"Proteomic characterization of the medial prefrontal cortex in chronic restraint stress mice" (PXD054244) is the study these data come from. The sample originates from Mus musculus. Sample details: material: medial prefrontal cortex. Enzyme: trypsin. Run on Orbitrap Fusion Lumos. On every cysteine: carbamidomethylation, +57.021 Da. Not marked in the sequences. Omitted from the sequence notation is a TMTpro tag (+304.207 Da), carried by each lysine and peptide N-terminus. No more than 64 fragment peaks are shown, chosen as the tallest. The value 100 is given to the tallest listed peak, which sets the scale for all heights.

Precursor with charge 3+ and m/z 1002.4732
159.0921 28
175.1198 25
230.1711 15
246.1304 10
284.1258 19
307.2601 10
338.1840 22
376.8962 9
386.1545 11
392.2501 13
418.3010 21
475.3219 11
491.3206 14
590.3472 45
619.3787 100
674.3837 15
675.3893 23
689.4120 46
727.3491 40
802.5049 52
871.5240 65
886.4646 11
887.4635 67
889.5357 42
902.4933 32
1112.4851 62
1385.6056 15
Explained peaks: {"y1 +R": 175.1198, "y2 +Y": 338.1840, "y5 +PYE": 727.3491, "y8 +PCQ": 1112.4851, "y10 +CI": 1385.6056, "b1 +S": 392.2501, "b2 +V": 491.3206, "b3 +Q": 619.3787, "b6 +PGE": 902.4933, "int. PGE": 284.1258, "int. PCQ": 386.1545, "imm(W)": 159.0921}
Best match: SVQPGEVCCWLCIPCQPYEYR (90%)
Mods: only the fixed ones | Elemental formula: C125[13C]7H198N32[15N]2O38S4 | Calculated mass: 3004.3665 Da | Mass error: +10.4 ppm | Intensity explained: 46% | Cleavages seen: 9 of 20 | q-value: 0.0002 | Source protein: Metabotropic glutamate receptor 2 (Grm2, Q14BI2) | Taxon: Mus musculus | Neutral mass: 3004.398 Da